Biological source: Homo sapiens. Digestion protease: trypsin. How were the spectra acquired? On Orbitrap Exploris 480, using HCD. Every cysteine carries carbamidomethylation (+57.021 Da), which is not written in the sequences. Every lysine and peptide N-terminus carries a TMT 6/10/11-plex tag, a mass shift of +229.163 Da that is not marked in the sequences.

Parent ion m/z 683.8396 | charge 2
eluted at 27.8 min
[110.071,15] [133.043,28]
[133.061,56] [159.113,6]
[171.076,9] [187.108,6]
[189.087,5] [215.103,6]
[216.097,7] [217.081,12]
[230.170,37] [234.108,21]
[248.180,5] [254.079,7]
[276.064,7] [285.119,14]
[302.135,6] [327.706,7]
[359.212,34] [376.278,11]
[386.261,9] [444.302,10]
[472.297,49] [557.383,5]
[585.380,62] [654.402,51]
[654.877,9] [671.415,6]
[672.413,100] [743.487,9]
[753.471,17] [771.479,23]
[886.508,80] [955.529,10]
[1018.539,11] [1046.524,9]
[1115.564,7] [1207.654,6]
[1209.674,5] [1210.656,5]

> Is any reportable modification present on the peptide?
Nope.

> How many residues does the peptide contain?
The peptide has 10 residues.

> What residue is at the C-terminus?
Asparagine, i.e. N.

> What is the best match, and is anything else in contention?
1. EILSVDCSTN | very high, 99%

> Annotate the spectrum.
y1 = 133.06, y2 = 234.11, b1 = 359.21, b2 = 472.30, b3 = 585.38, b4 = 672.41, b5 = 771.48, b6 = 886.51, y2-H2O = 216.10, y2-NH3 = 217.08, b4-H2O = 654.40, b5-H2O = 753.47, b8-H2O = 1115.56, a2 = 444.30, a3 = 557.38, a5 = 743.49, internal-SV-CO = 159.11, internal-ST-H2O = 171.08, internal-SV = 187.11, internal-ST = 189.09, internal-VD = 215.10, internal-DC = 276.06, internal-SVD = 302.14, immonium C(cam) = 133.04, intact tag = 230.17

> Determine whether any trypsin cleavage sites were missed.
Zero missed sites.